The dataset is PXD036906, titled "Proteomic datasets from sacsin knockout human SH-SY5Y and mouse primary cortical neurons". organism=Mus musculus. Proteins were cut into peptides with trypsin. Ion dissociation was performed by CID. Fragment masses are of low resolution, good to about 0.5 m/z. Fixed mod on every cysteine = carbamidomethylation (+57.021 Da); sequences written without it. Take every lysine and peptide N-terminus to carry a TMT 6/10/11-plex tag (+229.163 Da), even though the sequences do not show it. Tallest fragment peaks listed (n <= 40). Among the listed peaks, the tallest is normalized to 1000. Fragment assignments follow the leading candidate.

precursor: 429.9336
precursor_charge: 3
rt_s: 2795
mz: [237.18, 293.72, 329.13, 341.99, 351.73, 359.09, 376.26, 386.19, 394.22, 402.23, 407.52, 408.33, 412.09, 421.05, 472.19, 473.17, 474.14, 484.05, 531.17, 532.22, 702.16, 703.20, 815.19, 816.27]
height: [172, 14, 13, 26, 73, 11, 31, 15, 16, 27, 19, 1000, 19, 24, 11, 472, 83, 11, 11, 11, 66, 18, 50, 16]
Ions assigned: 376.26 y1, 473.17 y2, 237.18 y2(2+), 702.16 b4, 351.73 b4(2+), 815.19 b5, 408.33 b5(2+), 703.20 b4+i, 816.27 b5+i
First choice: FPNNLPK
Match probability: 0.95
Modifications: only the fixed ones | Formula: C55[13C]8H100N12[15N]2O14 | Intensity explained: 86% | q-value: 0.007 | Neutral mass: 1286.779 Da